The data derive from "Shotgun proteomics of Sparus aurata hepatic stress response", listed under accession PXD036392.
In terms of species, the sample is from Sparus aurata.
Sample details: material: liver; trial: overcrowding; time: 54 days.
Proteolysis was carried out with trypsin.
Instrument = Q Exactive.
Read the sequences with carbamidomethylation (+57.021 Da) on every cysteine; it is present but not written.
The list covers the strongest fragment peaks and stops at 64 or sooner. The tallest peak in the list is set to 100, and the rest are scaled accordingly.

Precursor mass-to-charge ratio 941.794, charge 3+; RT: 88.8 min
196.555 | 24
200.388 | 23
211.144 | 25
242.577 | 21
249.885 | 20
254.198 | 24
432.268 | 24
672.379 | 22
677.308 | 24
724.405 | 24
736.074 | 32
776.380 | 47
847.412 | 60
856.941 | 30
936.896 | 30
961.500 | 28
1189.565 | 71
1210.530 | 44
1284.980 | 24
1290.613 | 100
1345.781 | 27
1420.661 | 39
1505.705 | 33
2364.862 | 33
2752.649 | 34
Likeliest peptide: ANSNLIHSEEDPILTGGDIAVNSEAEK - 0.90
PTMs: none
Molecular formula: C118H191N33O47
Calculated mass: 2822.3570 Da
Intensity explained: 47%
Bonds covered: 7 of 26
From protein: Metalloendopeptidase (LOC115580129, A0A671UKZ9)
Protein's organism: Sparus aurata
Neutral mass: 2822.360 Da
Fragment ions:
211.144  int PI
677.308  y6
776.380  y7
847.412  y8
1189.565  y12
1210.530  b11
1290.613  y13
1420.661  b13